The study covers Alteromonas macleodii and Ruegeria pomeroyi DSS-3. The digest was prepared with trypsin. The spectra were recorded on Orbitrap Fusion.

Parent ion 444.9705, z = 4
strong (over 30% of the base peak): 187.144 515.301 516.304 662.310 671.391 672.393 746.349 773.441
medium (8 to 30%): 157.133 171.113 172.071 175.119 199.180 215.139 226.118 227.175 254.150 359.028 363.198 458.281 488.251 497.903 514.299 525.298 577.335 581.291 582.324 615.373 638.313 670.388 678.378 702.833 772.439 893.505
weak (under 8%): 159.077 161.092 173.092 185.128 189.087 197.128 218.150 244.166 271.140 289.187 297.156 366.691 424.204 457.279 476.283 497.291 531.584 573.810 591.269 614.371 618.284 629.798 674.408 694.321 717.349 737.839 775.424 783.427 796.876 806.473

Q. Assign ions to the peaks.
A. 175.119 [y1+] | 366.691 [y6++] | 424.204 [y7++] | 488.251 [y8++] | 581.291 [y9++] | 638.313 [y10++] | 702.833 [y11++] | 746.349 [y12++] | 497.903 [y12+++] | 796.876 [y13++] | 531.584 [y13+++] | 185.128 [b2+] | 629.798 [y10-NH3++] | 694.321 [y11-NH3++] | 737.839 [y12-NH3++] | 157.133 [a2+]

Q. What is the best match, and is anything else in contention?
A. IATSENWKDRNTGER
How sure: 99%
Further peaks fit a co-eluting peptide: AVNGVSKTTITSR [z=3] - 171.113 [b2+] | 363.198 [y3+] | 476.283 [y4+] | 678.378 [y6+] | 806.473 [y7+] | 893.505 [y8+]